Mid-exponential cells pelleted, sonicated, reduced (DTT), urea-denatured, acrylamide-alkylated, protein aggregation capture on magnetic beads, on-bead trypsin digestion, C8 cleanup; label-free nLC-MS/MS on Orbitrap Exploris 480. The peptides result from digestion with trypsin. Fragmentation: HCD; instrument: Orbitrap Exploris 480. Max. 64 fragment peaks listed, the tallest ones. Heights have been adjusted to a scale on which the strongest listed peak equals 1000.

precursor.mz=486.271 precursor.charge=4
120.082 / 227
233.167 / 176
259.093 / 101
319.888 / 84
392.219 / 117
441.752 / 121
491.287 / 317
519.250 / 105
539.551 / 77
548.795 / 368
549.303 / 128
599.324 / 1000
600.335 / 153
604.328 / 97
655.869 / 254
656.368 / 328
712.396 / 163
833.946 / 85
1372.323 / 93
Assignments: y6^2+ = 392.219, y7^2+ = 441.752, y8^2+ = 491.287, y9^2+ = 548.795, y10^2+ = 599.324, y11^2+ = 655.869, b4 = 519.250, a2 = 233.167, internal EE = 259.093, imm F = 120.082, y11^2+ isotope = 656.368
Best match: LFEELITDVVHDRLSR - 0.90
Modifications: none | Chemical formula: C86H140N24O27 | Calculated mass: 1941.0320 Da | Intensity explained: 78% | Backbone bonds with an ion: 7 of 15 | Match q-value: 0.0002 | Observed mass: 1941.055 Da